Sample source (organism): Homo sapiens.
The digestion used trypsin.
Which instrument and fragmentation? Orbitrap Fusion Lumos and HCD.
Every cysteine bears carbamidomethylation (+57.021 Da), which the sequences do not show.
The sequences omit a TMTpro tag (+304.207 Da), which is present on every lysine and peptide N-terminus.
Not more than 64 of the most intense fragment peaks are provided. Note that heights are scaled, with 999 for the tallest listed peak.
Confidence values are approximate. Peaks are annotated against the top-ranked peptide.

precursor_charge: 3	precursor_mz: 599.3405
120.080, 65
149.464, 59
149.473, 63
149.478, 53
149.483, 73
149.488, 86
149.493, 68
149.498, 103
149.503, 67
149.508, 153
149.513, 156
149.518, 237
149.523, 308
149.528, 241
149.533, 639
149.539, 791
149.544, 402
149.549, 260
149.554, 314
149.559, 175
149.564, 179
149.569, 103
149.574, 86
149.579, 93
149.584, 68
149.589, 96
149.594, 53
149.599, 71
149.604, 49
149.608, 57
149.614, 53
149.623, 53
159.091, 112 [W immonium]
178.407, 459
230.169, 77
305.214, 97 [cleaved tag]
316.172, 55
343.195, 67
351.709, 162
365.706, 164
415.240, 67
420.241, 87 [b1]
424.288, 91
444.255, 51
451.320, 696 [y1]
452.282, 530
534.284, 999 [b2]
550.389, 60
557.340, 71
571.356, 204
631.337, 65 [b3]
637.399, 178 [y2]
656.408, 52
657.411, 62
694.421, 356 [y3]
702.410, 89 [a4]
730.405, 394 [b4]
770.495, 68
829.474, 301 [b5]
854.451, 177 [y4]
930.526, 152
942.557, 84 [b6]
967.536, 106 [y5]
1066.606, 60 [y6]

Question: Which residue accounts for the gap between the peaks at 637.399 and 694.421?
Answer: The distance between the peaks is 57.022, which fits the residue mass of glycine (G), 57.021.

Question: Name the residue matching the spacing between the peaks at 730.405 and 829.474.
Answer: That is a gap of 99.069, so it matches valine (V) (residue mass 99.068).

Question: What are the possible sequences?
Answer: DNPVVLCGWK, probability 99%

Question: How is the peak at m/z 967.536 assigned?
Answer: m/z 967.536 is assigned as y5, that is, the last 5 residues (LCGWK), charge 1+.